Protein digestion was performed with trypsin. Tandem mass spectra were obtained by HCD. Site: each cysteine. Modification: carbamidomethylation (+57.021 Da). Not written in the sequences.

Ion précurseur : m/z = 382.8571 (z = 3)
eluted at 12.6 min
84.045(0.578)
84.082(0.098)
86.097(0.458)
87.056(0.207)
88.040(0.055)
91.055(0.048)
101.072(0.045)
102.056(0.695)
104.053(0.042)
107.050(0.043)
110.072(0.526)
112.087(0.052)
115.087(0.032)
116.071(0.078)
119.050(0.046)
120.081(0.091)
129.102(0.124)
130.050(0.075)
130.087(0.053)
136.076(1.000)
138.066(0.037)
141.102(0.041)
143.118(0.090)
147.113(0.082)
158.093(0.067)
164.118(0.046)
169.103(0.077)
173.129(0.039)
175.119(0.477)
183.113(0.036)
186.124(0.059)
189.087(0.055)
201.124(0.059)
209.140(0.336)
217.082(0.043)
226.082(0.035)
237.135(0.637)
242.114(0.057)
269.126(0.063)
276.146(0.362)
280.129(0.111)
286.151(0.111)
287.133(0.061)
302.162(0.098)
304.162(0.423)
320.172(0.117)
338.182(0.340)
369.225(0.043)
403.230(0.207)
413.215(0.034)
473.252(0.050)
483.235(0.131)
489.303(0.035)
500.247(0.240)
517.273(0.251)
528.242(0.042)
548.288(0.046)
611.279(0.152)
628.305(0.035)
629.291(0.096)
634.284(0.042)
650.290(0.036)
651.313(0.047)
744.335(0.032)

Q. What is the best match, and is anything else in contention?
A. HVTYENVER, 99%

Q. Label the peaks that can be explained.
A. [(175.12, "y1"), (304.16, "y2"), (403.23, "y3"), (517.27, "y4"), (237.14, "b2"), (338.18, "b3"), (744.34, "b6"), (158.09, "y1-NH3"), (286.15, "y2-H2O"), (287.13, "y2-NH3"), (500.25, "y4-NH3"), (628.31, "y5-H2O"), (629.29, "y5-NH3"), (320.17, "b3-H2O"), (483.24, "b4-H2O"), (209.14, "a2"), (173.13, "int(VT-CO)"), (183.11, "int(VT-H2O)"), (201.12, "int(VT)"), (84.05, "E-H2O immonium"), (87.06, "N immonium"), (102.06, "E immonium"), (110.07, "H immonium"), (112.09, "R-NH3 immonium"), (136.08, "Y immonium")]

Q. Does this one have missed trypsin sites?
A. None present.

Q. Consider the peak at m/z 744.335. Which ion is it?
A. m/z 744.335 corresponds to b6, i.e. the first 6 residues (HVTYEN), charge 1+.

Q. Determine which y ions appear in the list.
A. y1, y2, y3 and y4.